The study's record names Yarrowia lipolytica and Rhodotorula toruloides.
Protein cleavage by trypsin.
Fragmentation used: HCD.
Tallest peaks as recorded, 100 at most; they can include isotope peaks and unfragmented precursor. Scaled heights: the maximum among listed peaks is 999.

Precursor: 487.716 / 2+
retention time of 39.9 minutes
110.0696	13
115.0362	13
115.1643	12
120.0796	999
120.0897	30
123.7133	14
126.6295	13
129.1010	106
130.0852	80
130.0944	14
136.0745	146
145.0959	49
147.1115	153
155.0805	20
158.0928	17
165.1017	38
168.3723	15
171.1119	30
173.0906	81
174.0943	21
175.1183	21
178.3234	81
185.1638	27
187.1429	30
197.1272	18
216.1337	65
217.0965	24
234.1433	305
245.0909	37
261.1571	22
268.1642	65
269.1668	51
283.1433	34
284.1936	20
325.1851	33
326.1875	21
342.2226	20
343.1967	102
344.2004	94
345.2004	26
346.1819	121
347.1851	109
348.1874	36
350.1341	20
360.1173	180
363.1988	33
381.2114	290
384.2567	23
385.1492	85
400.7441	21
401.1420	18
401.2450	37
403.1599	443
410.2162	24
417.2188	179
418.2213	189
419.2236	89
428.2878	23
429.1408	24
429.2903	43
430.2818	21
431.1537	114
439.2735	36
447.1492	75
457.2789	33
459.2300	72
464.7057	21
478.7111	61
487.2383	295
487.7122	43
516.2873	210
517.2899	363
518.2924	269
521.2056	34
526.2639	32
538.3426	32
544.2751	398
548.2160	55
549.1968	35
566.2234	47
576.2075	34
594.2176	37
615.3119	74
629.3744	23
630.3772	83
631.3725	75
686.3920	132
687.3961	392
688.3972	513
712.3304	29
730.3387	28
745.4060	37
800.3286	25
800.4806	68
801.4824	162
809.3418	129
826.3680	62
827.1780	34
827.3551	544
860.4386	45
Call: FN[-17.0265]DAYFSK 75% or something else 25%
Fragment ions: y1 = 147.1115, y2 = 234.1433, y3 = 381.2114, y4 = 544.2751, y5 = 615.3119, y6 = 730.3387, y7 = 827.3551, b2 = 245.0909, b3 = 360.1173, b4 = 431.1537, b5 = 594.2176, y1-H2O = 129.1010, y1-NH3 = 130.0852, y2-H2O = 216.1337, y3-H2O = 363.1988, y4-H2O = 526.2639, y6-H2O = 712.3304, y7-H2O = 809.3418, b5-H2O = 576.2075, a2 = 217.0965, a4 = 403.1599, a5 = 566.2234, precursor-H2O²⁺ = 478.7111, precursor²⁺ = 487.7122, int DAY = 350.1341, int N[-17.0265]DAY = 447.1492, immonium F = 120.0796, immonium Y = 136.0745